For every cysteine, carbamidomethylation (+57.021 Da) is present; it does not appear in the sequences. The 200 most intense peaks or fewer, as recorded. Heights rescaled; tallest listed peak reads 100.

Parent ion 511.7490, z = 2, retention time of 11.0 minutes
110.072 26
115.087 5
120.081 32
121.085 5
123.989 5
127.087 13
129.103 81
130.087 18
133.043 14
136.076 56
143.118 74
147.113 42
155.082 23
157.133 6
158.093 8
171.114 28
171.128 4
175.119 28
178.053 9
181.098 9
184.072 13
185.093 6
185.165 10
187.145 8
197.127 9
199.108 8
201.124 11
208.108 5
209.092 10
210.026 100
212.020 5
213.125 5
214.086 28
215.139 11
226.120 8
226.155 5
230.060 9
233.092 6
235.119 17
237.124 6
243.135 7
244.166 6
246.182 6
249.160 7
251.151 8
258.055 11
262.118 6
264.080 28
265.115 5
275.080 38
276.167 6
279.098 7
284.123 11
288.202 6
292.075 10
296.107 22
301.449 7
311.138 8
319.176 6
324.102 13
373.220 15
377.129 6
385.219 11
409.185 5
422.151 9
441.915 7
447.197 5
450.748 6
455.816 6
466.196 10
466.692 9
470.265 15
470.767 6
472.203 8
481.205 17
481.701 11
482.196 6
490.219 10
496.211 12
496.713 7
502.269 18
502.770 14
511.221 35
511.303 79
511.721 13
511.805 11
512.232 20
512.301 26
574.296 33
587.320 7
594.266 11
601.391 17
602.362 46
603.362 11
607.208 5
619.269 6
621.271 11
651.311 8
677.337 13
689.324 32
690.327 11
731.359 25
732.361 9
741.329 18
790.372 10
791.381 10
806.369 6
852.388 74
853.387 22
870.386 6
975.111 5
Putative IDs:
- AVYDSNPTR | secure, 99%
Modified residues: none | Formula: C43H67N13O16 | Theoretical neutral mass: 1021.4829 Da | Matched intensity: 22% | Backbone bonds with an ion: 6 of 8 | Species: Danio rerio | Residues the ladder does not order: A1-V2, S5-N6
Matched peaks:
  175.119 y1
  276.167 y2
  373.220 y3
  574.296 y5
  689.324 y6
  852.388 y7
  171.114 b2
  158.093 y1-NH3
  143.118 a2
  136.076 Imm-Y
  690.327 y6 M+1
  853.387 y7 M+1

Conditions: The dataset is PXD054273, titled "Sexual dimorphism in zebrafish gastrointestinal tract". Organism of origin: Danio rerio. Conditions of this sample: material: gastrointestinal tract. Protease: trypsin. Spectra were recorded on Q Exactive HF using HCD fragmentation.